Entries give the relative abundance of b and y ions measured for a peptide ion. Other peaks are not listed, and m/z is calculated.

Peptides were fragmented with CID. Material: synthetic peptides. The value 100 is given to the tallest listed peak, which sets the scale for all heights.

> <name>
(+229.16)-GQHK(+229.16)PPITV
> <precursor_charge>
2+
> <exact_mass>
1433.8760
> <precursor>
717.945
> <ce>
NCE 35
M/Z	intensity [%]	annotation
287.192	3.0	b1
415.250	9.0	b2
429.271	4.0	y4
455.287	40.0	b4++
503.814	10.0	b5++
510.824	1.0	y7++
526.324	84.0	y5
552.309	21.0	b3
608.882	100.0	b7++
659.406	28.0	b8++
883.581	17.0	y6
909.567	88.0	b4
1020.640	7.0	y7

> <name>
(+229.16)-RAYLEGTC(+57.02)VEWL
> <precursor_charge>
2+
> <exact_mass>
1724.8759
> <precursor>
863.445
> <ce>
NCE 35
M/Z	intensity [%]	annotation
318.181	1.0	y2
386.271	3.0	b1
457.308	2.0	b2
546.292	1.0	y4
590.803	17.0	b8++
620.372	3.0	b3
640.337	15.0	b9++
704.858	100.0	b10++
706.323	16.0	y5
733.456	10.0	b4
797.898	37.0	b11++
807.371	8.0	y6
919.520	2.0	b6
993.435	1.0	y8
1020.568	3.0	b7
1180.598	2.0	b8
1279.667	6.0	b9
1408.709	14.0	b10

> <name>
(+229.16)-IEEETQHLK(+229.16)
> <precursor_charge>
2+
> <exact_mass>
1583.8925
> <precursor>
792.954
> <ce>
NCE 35
M/Z	intensity [%]	annotation
343.254	33.0	b1
376.276	96.0	y1
377.742	3.0	y4++
472.297	55.0	b2
489.360	100.0	y2
492.787	1.0	y6++
548.777	5.0	b7++
557.309	3.0	y7++
601.339	48.0	b3
605.319	4.0	b8++
621.830	13.0	y8++
626.419	97.0	y3
730.382	82.0	b4
754.477	25.0	y4
831.430	33.0	b5
855.525	70.0	y5
959.488	87.0	b6
984.568	67.0	y6
1096.547	96.0	b7
1113.610	49.0	y7
1209.631	79.0	b8
1242.653	71.0	y8

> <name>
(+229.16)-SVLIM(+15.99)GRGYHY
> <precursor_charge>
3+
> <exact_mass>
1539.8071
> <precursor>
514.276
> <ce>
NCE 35
M/Z	intensity [%]	annotation
182.081	14.3	y1
319.140	5.7	y2
376.677	2.9	y6++
416.271	8.6	b2
450.195	5.7	y7++
482.203	5.7	y3
501.802	5.7	b7++
506.737	2.9	y8++
529.355	14.3	b3
530.313	5.7	b8++
539.225	2.9	y4
611.844	54.3	b9++
612.813	34.3	y10++
642.439	8.6	b4
680.374	100.0	b10++
752.347	2.9	y6
846.496	5.7	b6

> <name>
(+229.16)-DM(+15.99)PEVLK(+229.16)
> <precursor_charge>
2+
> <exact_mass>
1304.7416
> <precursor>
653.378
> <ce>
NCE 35
M/Z	intensity [%]	annotation
345.197	59.0	b1
376.276	36.0	y1
481.283	4.0	y6++
489.360	27.0	y2
492.233	31.0	b2
588.428	30.0	y3
589.285	4.0	b3
717.471	5.0	y4
718.328	14.0	b4
814.524	100.0	y5
817.396	14.0	b5
930.480	17.0	b6
961.559	30.0	y6

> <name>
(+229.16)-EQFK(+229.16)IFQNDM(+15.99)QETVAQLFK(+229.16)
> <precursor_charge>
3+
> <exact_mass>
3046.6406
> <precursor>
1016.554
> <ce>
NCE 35
M/Z	intensity [%]	annotation
359.213	2.4	b1
376.276	12.2	y1
487.271	2.4	b2
496.302	4.9	b4++
523.344	29.3	y2
552.845	4.9	b5++
626.379	7.3	b6++
634.340	2.4	b3
636.428	19.5	y3
690.408	9.8	b7++
747.429	21.9	b8++
764.487	19.5	y4
804.943	100.0	b9++
834.927	4.9	y12++
835.524	56.1	y5
878.461	7.3	b10++
934.592	19.5	y6
942.490	12.2	b11++
991.598	7.3	b4
1007.011	2.4	b12++
1035.640	21.9	y7
1057.535	21.9	b13++
1104.682	9.8	b5
1107.069	21.9	b14++
1142.588	24.4	b15++
1164.683	9.8	y8
1206.617	21.9	b16++
1207.661	7.3	y16++
1251.750	7.3	b6
1263.159	19.5	b17++
1281.196	2.4	y17++
1292.741	4.9	y9
1336.693	9.8	b18++
1379.809	4.9	b7
1439.777	9.8	y10
1608.879	4.9	b9

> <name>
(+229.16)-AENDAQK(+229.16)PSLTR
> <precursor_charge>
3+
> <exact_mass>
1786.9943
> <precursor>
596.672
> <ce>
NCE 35
M/Z	intensity [%]	annotation
175.119	2.0	y1
276.167	1.0	y2
301.207	1.0	b1
430.250	5.0	b2
465.800	4.0	y6++
529.830	3.0	y7++
544.293	3.0	b3
565.348	100.0	y8++
573.336	11.0	y5
608.340	23.0	b7++
622.862	2.0	y9++
659.320	61.0	b4
679.883	7.0	y10++
700.383	3.0	b9++
730.357	2.0	b5
744.404	4.0	y11++
756.925	3.0	b10++
807.449	16.0	b11++
858.415	2.0	b6
930.593	1.0	y6

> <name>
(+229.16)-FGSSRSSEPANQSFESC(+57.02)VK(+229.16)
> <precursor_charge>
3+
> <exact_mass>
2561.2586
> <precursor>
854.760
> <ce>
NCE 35
M/Z	intensity [%]	annotation
376.276	61.3	y1
377.239	12.9	b1
382.716	6.5	b5++
434.260	3.2	b2
469.748	9.7	b7++
475.344	19.4	y2
521.292	6.5	b3
534.270	67.7	b8++
543.279	6.5	y7++
582.796	3.2	b9++
607.308	6.5	y8++
608.324	9.7	b4
618.315	12.9	b10++
635.375	29.0	y3
664.329	9.7	y9++
675.336	29.0	b11++
699.848	6.5	y10++
722.407	87.1	y4
739.365	67.7	b12++
748.374	45.2	y11++
764.425	6.5	b5
782.881	48.4	b13++
812.896	35.5	y12++
899.928	3.2	y14++
920.937	100.0	b15++
938.489	9.7	b7
964.453	29.0	b16++
977.978	6.5	y15++
998.518	35.5	y6
1021.494	6.5	y16++
1044.468	25.8	b17++
1065.010	3.2	y17++
1067.532	32.3	b8
1085.550	41.9	y7
1094.002	61.3	b18++
1164.585	3.2	b9
1213.608	9.7	y8
1235.622	9.7	b10
1327.651	3.2	y9
1349.665	6.5	b11
1398.688	3.2	y10
1477.723	6.5	b12
1495.741	32.3	y11

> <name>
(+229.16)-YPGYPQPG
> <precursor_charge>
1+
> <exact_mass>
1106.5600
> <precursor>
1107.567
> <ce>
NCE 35
M/Z	intensity [%]	annotation
393.234	21.0	b1
398.203	10.0	y4
490.286	2.0	b2
547.308	15.0	b3
561.267	4.0	y5
710.371	100.0	b4
715.341	89.0	y7
807.424	3.0	b5
935.482	68.0	b6
1032.535	1.0	b7

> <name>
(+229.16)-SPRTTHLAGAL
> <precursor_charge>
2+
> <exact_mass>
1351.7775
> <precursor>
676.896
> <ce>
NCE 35
M/Z	intensity [%]	annotation
317.202	8.0	b1
331.198	2.0	y4
386.729	1.0	b5++
392.222	1.0	y8++
414.255	1.0	b2
444.282	2.0	y5
455.259	22.0	b6++
470.272	2.0	y9++
511.801	42.0	b7++
518.799	4.0	y10++
547.319	74.0	b8++
570.356	5.0	b3
575.830	89.0	b9++
581.341	13.0	y6
611.349	100.0	b10++
671.404	2.0	b4
682.388	1.0	y7
772.451	4.0	b5
783.436	2.0	y8
909.510	10.0	b6
939.537	2.0	y9
1022.594	4.0	b7
1036.590	21.0	y10
1093.632	2.0	b8

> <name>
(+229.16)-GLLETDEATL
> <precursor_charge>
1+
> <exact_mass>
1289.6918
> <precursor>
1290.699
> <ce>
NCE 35
M/Z	intensity [%]	annotation
400.276	7.0	b2
513.360	12.0	b3
642.402	27.0	b4
743.450	12.0	b5
858.477	100.0	b6
987.520	71.0	b7
1058.557	78.0	b8
1159.604	49.0	b9

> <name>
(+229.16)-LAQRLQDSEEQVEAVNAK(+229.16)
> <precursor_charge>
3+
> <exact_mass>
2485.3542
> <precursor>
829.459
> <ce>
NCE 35
M/Z	intensity [%]	annotation
330.716	3.0	y4++
343.254	9.0	b1
349.729	3.0	b4++
376.276	35.0	y1
406.271	1.0	b5++
414.291	7.0	b2
430.756	2.0	y6++
447.313	17.0	y2
470.301	5.0	b6++
480.290	2.0	y7++
527.814	59.0	b7++
542.350	19.0	b3
544.319	9.0	y8++
561.356	56.0	y3
571.330	7.0	b8++
635.851	16.0	b9++
660.424	32.0	y4
673.362	3.0	y10++
698.451	7.0	b4
700.373	39.0	b10++
716.878	7.0	y11++
731.461	37.0	y5
764.402	89.0	b11++
774.391	6.0	y12++
811.535	35.0	b5
813.936	36.0	b12++
838.420	4.0	y13++
860.504	36.0	y6
878.457	100.0	b13++
913.976	92.0	b14++
939.594	5.0	b6
959.572	15.0	y7
963.510	58.0	b15++
973.013	12.0	y15++
1020.532	29.0	b16++
1037.042	5.0	y16++
1054.621	14.0	b7
1056.050	24.0	b17++
1072.561	16.0	y17++
1087.631	8.0	y8
1141.653	3.0	b8
1216.673	5.0	y9
1270.695	4.0	b9
1345.716	2.0	y10
1399.738	3.0	b10
1432.748	15.0	y11
1527.797	3.0	b11
1626.865	1.0	b12
1755.907	2.0	b13
1826.945	1.0	b14

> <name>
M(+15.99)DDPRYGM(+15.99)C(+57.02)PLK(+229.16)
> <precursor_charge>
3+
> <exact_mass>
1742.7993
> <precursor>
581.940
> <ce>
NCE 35
M/Z	intensity [%]	annotation
245.184	1.0	y2++
263.070	9.0	b2
293.710	20.0	y3++
373.725	12.0	y4++
376.276	32.0	y1
378.097	16.0	b3
426.171	2.0	b7++
447.243	3.0	y5++
475.754	2.0	y6++
489.360	13.0	y2
499.689	11.0	b8++
557.285	6.0	y7++
586.413	28.0	y3
628.231	5.0	b10++
631.250	3.0	b5
635.336	3.0	y8++
683.862	100.0	y9++
684.773	33.0	b11++
741.376	21.0	y10++
746.443	24.0	y4
794.314	4.0	b6
798.889	9.0	y11++
851.335	2.0	b7
998.371	9.0	b8
1158.401	5.0	b9